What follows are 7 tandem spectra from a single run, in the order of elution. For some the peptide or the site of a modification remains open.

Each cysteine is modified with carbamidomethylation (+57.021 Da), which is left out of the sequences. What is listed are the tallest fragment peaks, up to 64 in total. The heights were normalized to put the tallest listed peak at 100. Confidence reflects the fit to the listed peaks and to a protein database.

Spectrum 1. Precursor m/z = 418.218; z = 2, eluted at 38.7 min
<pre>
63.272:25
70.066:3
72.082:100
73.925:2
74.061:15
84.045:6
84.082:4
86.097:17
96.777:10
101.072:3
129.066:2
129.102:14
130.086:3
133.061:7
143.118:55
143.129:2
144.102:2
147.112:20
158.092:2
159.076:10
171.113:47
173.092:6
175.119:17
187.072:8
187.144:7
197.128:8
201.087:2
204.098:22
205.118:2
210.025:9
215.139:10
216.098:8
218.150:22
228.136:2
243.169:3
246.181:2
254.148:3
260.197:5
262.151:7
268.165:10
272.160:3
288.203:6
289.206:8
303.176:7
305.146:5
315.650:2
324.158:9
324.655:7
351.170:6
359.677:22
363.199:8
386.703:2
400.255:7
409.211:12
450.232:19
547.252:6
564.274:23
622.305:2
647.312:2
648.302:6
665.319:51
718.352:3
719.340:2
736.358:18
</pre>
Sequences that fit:
1) VATNSTSR	very high, 99%
Elemental formula: C32H58N12O14
Calculated mass: 834.4195 Da
Specificity: one end was not made by the enzyme
Assignments:
- y1, 175.119
- y2, 262.151
- y3, 363.199
- y4, 450.232
- y5, 564.274
- y6, 665.319
- y7, 736.358
- b2, 171.113
- b3, 272.160
- y1-NH3, 158.092
- y5-NH3, 547.252
- y6-H2O, 647.312
- y6-H2O²⁺, 324.158
- y7-H2O, 718.352
- y7-H2O²⁺, 359.677
- b3-H2O, 254.148
- a2, 143.118
- p-H2O²⁺, 409.211
- internal AT, 173.092
- internal TN, 216.098
- imm(V), 72.082
- imm(T), 74.061

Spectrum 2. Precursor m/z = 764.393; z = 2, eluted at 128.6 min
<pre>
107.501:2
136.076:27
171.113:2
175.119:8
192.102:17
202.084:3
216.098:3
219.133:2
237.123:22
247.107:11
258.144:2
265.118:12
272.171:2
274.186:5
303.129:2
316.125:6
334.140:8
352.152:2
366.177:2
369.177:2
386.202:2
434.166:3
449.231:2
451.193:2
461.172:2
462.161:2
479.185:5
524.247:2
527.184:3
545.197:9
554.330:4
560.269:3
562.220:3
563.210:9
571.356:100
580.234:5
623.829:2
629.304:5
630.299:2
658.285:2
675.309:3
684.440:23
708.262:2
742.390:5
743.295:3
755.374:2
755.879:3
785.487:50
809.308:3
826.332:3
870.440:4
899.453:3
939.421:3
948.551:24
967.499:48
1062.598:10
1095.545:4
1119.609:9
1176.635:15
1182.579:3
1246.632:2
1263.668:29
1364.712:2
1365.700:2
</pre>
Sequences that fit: not identified

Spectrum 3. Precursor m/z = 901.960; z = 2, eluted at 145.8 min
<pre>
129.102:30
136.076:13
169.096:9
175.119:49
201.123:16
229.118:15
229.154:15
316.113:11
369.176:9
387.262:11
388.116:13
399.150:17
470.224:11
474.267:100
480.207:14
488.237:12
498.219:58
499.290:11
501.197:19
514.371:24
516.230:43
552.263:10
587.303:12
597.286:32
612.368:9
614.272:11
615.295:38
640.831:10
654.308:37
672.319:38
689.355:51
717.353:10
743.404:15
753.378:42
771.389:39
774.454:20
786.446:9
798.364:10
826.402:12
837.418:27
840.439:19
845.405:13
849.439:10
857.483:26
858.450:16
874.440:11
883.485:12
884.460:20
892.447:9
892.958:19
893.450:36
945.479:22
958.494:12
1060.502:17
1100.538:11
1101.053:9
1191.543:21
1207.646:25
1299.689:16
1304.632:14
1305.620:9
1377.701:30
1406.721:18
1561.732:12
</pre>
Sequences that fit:
1) KLAGELMDAANEAGSAVR	high, 90%
Elemental formula: C74H127N23O27S
Calculated mass: 1801.8992 Da
Specificity: one end was not made by the enzyme
Assignments:
- y1, 175.119
- y7, 689.355
- y9, 874.440
- y10, 945.479
- y11, 1060.502
- y12, 1191.543
- y13, 1304.632
- y16, 1561.732
- b5, 499.290
- b6, 612.368
- b7, 743.404
- b8, 858.450
- b8-H2O, 840.439
- p-H2O²⁺, 892.958
- p-NH3²⁺, 893.450

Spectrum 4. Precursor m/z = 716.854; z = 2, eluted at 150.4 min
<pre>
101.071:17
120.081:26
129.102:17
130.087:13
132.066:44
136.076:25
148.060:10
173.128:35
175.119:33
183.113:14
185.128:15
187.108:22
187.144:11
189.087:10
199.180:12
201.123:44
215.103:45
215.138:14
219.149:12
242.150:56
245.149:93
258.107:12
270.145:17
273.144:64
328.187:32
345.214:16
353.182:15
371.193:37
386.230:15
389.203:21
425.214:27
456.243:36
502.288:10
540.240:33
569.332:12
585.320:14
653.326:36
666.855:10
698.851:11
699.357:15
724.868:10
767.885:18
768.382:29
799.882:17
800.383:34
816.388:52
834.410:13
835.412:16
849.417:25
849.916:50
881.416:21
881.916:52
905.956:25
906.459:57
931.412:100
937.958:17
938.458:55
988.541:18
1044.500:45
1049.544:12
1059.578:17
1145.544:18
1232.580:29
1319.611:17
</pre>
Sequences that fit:
1) LSSTLDYIDSYR	very high, 99%
Elemental formula: C63H97N15O23
Calculated mass: 1431.6882 Da
Specificity: one end was not made by the enzyme
Assignments:
- y1, 175.119
- y3, 425.214
- y4, 540.240
- y5, 653.326
- y6, 816.388
- y7, 931.412
- y8, 1044.500
- y9, 1145.544
- y10, 1232.580
- y11, 1319.611
- b2, 201.123
- b4, 389.203
- b5, 502.288
- b2-H2O, 183.113
- b3-H2O, 270.145
- b4-H2O, 371.193
- a2, 173.128
- imm(Y), 136.076

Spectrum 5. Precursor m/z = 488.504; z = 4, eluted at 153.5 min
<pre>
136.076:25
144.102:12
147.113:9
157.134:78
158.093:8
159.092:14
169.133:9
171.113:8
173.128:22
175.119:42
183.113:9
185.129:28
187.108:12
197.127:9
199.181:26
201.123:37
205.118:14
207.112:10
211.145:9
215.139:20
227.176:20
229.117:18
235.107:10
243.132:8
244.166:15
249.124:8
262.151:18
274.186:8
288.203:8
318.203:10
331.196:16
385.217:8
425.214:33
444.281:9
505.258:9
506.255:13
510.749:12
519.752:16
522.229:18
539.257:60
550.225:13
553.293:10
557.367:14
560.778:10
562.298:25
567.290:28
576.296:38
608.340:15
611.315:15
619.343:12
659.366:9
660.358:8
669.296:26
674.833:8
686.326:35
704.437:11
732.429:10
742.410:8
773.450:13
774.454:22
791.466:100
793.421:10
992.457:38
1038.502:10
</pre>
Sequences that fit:
1) IGEHKEWGTLIFNYSR at M+1	very high, 99%
Elemental formula: C90H132N24O25
Calculated mass: 1948.9795 Da
Assignments:
- y1, 175.119
- y2, 262.151
- y3, 425.214
- y4, 539.257
- y5, 686.326
- b2, 171.113
- b9, 1038.502
- b9²⁺, 519.752
- b10²⁺, 576.296
- y1-NH3, 158.093
- y4-NH3, 522.229
- y5-NH3, 669.296
- b9-H2O²⁺, 510.749
- b10-H2O²⁺, 567.290
- imm(Y), 136.076
- imm(W), 159.092

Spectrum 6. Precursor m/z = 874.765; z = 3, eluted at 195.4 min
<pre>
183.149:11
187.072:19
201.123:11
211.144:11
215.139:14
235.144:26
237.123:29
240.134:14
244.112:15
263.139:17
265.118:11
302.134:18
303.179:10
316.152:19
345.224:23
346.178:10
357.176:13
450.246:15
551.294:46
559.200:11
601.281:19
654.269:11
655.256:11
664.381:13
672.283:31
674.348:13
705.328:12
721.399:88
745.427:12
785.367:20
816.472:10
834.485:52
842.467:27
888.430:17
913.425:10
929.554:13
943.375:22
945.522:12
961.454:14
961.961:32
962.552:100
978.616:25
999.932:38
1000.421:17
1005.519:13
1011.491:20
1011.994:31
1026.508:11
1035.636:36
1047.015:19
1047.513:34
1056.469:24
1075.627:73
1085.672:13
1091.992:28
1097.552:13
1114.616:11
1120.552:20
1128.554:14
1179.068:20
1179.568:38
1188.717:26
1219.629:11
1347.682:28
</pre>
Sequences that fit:
1) YVTYAVFTGDASVLEDRCLNGLR at M+3	high, 85%
2) other	very low, 15%
Elemental formula: C115H179N31O37S
Calculated mass: 2618.2799 Da
Assignments:
- y3, 345.224
- y16²⁺, 888.430
- y17²⁺, 961.961
- y18²⁺, 1011.491
- y19²⁺, 1047.015
- y20²⁺, 1128.554
- y21²⁺, 1179.068
- b2, 263.139
- b3-H2O, 346.178
- a2, 235.144
- y18²⁺+i, 1011.994
- y19²⁺+i, 1047.513
- y21²⁺+i, 1179.568

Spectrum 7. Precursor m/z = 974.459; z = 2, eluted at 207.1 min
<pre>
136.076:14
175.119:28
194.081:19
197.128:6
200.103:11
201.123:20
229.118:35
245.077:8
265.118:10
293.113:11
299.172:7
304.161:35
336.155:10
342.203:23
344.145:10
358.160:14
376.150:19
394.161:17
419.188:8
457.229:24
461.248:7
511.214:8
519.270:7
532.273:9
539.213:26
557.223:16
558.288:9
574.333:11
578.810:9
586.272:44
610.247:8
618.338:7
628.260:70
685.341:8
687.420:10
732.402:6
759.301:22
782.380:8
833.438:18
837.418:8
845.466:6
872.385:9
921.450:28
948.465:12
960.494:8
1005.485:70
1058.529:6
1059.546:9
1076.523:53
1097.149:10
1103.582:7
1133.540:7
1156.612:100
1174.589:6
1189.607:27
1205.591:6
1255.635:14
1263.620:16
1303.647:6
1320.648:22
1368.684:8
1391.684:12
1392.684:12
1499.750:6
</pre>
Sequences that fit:
1) (+42.01)-YSTYAMLAGDTSILDER	high, 90%
Elemental formula: C84H130N20O31S
Calculated mass: 1946.8932 Da
Assignments:
- y1, 175.119
- y2, 304.161
- y3, 419.188
- y4, 532.273
- y7, 833.438
- y8, 948.465
- y9, 1005.485
- y10, 1076.523
- y11, 1189.607
- y12, 1320.648
- y13, 1391.684
- b2, 293.113
- b3, 394.161
- b4, 557.223
- b5, 628.260
- b6, 759.301
- b7, 872.385
- b3-H2O, 376.150
- b4-H2O, 539.213
- b5-H2O, 610.247
- a2, 265.118
- internal SI, 201.123
- internal LD, 229.118
- internal DE, 245.077
- internal TYA, 336.155
- internal ILD, 342.203
- internal LDE, 358.160
- imm(Y), 136.076
- y13+i, 1392.684

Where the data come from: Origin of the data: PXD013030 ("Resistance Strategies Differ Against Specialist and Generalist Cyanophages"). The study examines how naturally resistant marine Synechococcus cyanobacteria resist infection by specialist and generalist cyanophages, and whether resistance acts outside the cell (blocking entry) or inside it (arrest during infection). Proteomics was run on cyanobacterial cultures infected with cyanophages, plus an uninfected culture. The sample: organism: Synechococcus; treatment: cyanophage infection. The peptides come from proteins digested with trypsin. Instrument and fragmentation method: Q Exactive, HCD.